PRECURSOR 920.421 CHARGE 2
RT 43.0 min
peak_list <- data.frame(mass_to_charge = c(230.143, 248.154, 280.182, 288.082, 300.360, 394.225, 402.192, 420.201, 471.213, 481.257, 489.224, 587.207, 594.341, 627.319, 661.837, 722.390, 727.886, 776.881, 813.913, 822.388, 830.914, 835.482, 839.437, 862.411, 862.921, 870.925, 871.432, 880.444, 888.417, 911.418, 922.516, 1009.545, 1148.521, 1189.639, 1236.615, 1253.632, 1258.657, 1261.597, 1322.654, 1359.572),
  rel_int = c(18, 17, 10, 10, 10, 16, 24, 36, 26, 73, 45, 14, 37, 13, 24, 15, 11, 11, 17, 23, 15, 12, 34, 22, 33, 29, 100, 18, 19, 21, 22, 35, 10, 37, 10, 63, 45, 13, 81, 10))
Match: DGDK[+4.0251]S[+79.9663]PM[+15.9949]SSLQISNEK[+4.0251] (0.99)
PTMs: a SILAC label on K4, phosphorylation on S5, oxidation on M7 and a SILAC label on K16; Theoretical neutral mass: 1838.8209 Da; Intensity explained: 78%; Backbone bonds with an ion: 12 of 15; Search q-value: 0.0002; Source protein: Death domain-associated protein 6 (DAXX, Q9UER7); Position in protein: 491-506; Species: Homo sapiens
Matched peaks:
  248.15 int. DK[+4.0251]
  280.18 y2
  288.08 b3
  394.23 y3
  402.19 b4-H2O
  420.20 b4
  481.26 y4
  489.22 b5-H3PO4
  587.21 b5
  594.34 y5
  627.32 y11²⁺
  661.84 y12-H3PO4²⁺
  722.39 y6
  727.89 y13-H3PO4²⁺
  776.88 y13²⁺
  813.91 y15-H3PO4²⁺
  835.48 y7
  862.92 y15²⁺
  871.43 precursor-H3PO4²⁺
  888.42 precursor-CH4SO²⁺
  911.42 precursor-H2O²⁺
  922.52 y8
  1009.55 y9
  1148.52 b11-H3PO4
  1189.64 y11-CH4SO
  1236.62 y11-NH3
  1253.63 y11
  1261.60 b12-H3PO4
  1322.65 y12-H3PO4
  1359.57 b12

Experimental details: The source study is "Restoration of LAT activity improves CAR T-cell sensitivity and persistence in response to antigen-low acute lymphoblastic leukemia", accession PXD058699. The sample analysed here came from Homo sapiens. Sample details: strain: Jurkat (CD22BBz CAR clone) co-incubated with NALM6; material: cells; time: 15 min co-incubation; extract: phosphopeptides (TiO2 and Fe-NTA enrichment); fraction: high pH fraction 11. Cleaved with trypsin. The instrument was Q Exactive HF-X, and the fragmentation method was HCD.